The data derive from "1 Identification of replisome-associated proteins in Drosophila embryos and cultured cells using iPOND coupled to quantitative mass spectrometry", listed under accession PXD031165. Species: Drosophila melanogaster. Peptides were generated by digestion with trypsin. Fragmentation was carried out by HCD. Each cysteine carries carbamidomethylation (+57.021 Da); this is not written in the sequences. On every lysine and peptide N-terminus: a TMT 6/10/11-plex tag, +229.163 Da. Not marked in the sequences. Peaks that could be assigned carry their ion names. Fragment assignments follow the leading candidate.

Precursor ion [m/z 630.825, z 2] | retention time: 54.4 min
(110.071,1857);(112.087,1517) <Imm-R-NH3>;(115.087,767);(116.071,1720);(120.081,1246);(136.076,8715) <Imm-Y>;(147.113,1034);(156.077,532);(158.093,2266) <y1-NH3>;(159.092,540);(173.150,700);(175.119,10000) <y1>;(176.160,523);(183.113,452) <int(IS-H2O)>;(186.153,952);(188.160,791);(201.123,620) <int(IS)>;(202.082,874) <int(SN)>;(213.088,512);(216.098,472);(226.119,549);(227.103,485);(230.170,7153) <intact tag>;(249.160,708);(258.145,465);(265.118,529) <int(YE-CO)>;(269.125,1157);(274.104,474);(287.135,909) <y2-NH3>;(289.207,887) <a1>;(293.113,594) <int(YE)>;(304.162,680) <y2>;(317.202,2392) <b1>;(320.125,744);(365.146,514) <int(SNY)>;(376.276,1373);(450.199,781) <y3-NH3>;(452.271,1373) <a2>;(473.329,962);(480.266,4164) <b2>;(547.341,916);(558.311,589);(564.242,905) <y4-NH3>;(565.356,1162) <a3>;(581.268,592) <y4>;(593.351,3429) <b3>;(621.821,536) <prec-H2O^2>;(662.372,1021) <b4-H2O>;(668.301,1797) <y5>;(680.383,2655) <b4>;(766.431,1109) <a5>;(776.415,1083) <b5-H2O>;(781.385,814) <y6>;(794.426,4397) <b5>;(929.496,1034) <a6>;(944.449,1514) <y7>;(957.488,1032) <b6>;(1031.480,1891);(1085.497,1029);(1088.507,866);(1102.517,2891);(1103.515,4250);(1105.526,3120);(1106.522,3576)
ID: SYISNYER - almost certain, 99%
Matched intensity: 64%
Bonds covered: 7 of 7
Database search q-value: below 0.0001